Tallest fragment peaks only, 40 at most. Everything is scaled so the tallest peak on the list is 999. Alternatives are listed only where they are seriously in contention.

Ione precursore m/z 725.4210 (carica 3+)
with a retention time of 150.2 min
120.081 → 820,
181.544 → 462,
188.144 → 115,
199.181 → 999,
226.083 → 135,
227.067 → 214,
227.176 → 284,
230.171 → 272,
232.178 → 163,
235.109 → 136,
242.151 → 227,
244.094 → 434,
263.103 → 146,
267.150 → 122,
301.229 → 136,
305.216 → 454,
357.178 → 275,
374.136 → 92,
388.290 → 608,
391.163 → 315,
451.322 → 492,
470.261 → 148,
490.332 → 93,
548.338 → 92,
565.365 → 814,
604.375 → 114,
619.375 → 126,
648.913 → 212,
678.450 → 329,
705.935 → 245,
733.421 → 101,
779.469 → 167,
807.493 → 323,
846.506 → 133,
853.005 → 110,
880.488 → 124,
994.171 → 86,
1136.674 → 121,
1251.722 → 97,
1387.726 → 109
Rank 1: LLQDFFNGK[TMTpro]ELNK[TMTpro]
Estimated confidence: 99%
Elemental formula: C88[13C]14H162N20[15N]4O27
Calculated mass: 2173.2392 Da
Error: +0.9 ppm
Share of listed intensity explained: 71%
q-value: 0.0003
Observed mass: 2173.241 Da
Order not shown by the fragments: Q3-D4, G8-K9
Peak assignments:
120.081 → 820 (immonium F),
181.544 → 462 (unassigned),
188.144 → 115 (unassigned),
199.181 → 999 (a2),
226.083 → 135 (unassigned),
227.067 → 214 (unassigned),
227.176 → 284 (b2),
230.171 → 272 (unassigned),
232.178 → 163 (unassigned),
235.109 → 136 (internal DF-CO),
242.151 → 227 (internal LQ),
244.094 → 434 (internal QD),
263.103 → 146 (internal DF),
267.150 → 122 (unassigned),
301.229 → 136 (unassigned),
305.216 → 454 (cleaved tag),
357.178 → 275 (internal LQD),
374.136 → 92 (unassigned),
388.290 → 608 (unassigned),
391.163 → 315 (internal QDF),
451.322 → 492 (y1),
470.261 → 148 (b4),
490.332 → 93 (internal GK[TMTpro]),
548.338 → 92 (y2-NH3),
565.365 → 814 (y2),
604.375 → 114 (internal NGK[TMTpro]),
619.375 → 126 (internal GK[TMTpro]E),
648.913 → 212 (y6++),
678.450 → 329 (y3),
705.935 → 245 (y7++),
733.421 → 101 (internal NGK[TMTpro]E),
779.469 → 167 (y8++),
807.493 → 323 (y4),
846.506 → 133 (unassigned),
853.005 → 110 (y9++),
880.488 → 124 (unassigned),
994.171 → 86 (unassigned),
1136.674 → 121 (unassigned),
1251.722 → 97 (unassigned),
1387.726 → 109 (unassigned)

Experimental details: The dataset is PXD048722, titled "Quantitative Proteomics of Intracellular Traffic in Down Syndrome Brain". This one is from Mus musculus. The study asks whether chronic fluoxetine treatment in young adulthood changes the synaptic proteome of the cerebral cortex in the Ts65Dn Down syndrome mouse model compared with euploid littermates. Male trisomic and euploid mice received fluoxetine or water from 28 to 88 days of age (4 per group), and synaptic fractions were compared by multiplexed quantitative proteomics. Recorded for this sample: strain: Ts65Dn x B6C3F1 offspring; material: cerebral cortex synaptic fraction; extract: Triton-insoluble synaptic fraction. Protease for the digest: trypsin. Spectrometer: Orbitrap Fusion.